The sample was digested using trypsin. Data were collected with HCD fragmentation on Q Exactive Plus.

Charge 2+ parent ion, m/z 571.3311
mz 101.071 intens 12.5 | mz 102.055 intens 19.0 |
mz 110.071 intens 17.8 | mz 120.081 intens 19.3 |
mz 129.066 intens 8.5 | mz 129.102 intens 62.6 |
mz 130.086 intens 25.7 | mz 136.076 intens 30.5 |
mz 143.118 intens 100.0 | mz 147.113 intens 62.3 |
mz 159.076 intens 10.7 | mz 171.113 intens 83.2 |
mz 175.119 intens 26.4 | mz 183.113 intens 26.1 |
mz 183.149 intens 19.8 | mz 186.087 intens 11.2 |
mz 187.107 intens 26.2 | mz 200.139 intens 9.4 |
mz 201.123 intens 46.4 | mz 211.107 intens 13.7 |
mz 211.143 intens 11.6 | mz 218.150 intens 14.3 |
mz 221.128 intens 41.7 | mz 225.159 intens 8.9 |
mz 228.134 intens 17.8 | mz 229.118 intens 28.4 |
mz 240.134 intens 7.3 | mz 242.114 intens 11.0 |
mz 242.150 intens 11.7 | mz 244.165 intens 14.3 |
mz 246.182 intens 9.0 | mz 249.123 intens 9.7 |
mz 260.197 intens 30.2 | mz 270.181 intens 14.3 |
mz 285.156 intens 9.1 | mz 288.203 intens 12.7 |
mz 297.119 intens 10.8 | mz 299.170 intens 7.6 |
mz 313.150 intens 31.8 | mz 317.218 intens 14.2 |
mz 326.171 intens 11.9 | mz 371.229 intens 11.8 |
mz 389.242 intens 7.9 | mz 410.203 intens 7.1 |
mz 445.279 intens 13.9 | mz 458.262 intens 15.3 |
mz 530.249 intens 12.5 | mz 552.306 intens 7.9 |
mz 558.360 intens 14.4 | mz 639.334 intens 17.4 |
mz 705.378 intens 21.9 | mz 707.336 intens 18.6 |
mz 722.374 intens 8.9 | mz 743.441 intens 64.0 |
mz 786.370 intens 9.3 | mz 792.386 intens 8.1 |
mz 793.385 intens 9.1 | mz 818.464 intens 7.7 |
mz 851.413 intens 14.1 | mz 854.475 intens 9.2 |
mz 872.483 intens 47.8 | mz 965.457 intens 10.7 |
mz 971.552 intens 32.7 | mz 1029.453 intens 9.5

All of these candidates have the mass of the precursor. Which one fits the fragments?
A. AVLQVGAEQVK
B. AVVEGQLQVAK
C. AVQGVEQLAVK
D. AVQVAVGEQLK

Pick B, AVVEGQLQVAK.

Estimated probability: 99%
Fragment annotation:
101.071,Imm-Q
102.055,Imm-E
129.102,y1-H2O
130.086,y1-NH3
143.118,a2
147.113,y1
171.113,b2
186.087,internal GQ
200.139,y2-H2O
201.123,y2-NH3
211.107,internal VE-H2O
218.150,y2
228.134,internal QV
229.118,internal VE
242.150,internal QL
270.181,b3
299.170,internal GQL
317.218,y3
445.279,y4
558.360,y5
743.441,y7
854.475,y8-H2O
872.483,y8
971.552,y9